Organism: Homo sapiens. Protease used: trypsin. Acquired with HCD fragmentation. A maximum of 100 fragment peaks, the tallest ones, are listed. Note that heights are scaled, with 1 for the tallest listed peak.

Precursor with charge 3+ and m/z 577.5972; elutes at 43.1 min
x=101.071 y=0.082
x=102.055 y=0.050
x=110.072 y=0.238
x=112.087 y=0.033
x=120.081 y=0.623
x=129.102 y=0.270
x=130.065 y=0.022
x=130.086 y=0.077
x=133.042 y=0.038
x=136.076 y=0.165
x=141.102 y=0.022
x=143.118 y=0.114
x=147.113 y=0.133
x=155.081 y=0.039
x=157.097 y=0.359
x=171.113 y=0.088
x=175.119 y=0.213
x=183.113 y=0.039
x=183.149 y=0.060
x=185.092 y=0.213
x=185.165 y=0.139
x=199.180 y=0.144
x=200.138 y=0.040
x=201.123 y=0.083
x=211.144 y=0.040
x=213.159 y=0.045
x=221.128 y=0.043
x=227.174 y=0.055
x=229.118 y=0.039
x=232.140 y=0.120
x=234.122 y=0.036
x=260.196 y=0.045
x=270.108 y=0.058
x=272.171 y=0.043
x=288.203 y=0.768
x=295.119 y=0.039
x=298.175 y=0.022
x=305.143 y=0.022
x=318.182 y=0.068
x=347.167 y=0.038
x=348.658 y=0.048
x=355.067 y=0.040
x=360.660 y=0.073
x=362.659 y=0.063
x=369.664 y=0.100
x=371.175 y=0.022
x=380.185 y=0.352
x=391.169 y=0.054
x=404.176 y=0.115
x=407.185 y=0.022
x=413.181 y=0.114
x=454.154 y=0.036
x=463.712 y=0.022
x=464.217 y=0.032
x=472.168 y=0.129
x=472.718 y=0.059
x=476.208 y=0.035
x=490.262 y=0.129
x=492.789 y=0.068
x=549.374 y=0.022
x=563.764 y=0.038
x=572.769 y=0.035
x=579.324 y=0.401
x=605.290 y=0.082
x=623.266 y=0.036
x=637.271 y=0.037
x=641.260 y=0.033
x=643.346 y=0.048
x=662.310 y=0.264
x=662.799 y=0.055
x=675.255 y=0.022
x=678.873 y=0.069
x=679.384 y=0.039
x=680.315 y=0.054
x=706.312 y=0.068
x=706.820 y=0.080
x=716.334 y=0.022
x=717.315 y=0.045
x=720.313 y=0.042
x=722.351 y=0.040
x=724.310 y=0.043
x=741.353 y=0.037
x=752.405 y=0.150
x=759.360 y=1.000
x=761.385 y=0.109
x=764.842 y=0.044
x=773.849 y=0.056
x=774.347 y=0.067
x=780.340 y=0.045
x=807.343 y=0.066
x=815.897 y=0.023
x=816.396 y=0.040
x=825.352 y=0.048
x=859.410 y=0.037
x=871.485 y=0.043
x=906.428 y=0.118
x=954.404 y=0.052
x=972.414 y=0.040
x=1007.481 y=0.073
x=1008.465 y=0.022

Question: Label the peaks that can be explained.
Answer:
- y1, 175.119
- y2, 288.203
- y4, 490.262
- y5, 605.290
- y6, 662.310
- y7, 759.360
- y7 2+, 380.185
- y8, 906.428
- y9, 1007.481
- y10 2+, 572.769
- y12 2+, 717.315
- y13 2+, 773.849
- b2, 185.092
- b3, 298.175
- b6, 724.310
- b6 2+, 362.659
- b7, 825.352
- b7 2+, 413.181
- b8, 972.414
- y7-H2O, 741.353
- y7-H2O 2+, 371.175
- y10-H2O 2+, 563.764
- y13-H2O 2+, 764.842
- b7-H2O, 807.343
- b7-H2O 2+, 404.176
- b8-H2O, 954.404
- a2, 157.097
- internal-PG, 155.081
- internal-PL-CO, 183.149
- internal-DL-CO, 201.123
- internal-PL, 211.144
- internal-DL, 229.118
- internal-PGD, 270.108
- internal-PGDSD, 472.168
- Imm-E, 102.055
- Imm-H, 110.072
- Imm-R-NH3, 112.087
- Imm-F, 120.081
- Imm-C(cam), 133.042
- y13 2+ M+1, 774.347

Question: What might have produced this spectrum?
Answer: SPLC[+57.0215]EHTFPGDSDLR
P(correct): 0.99
Not ruled out: none

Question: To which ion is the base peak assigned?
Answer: m/z 759.360 is identified as y7, representing the last 7 residues (PGDSDLR), charge 1+.

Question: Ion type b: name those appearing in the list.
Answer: b2, b3, b6, b7 and b8.

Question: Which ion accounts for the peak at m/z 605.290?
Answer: m/z 605.290 = y5; the last 5 residues (DSDLR), charge 1+.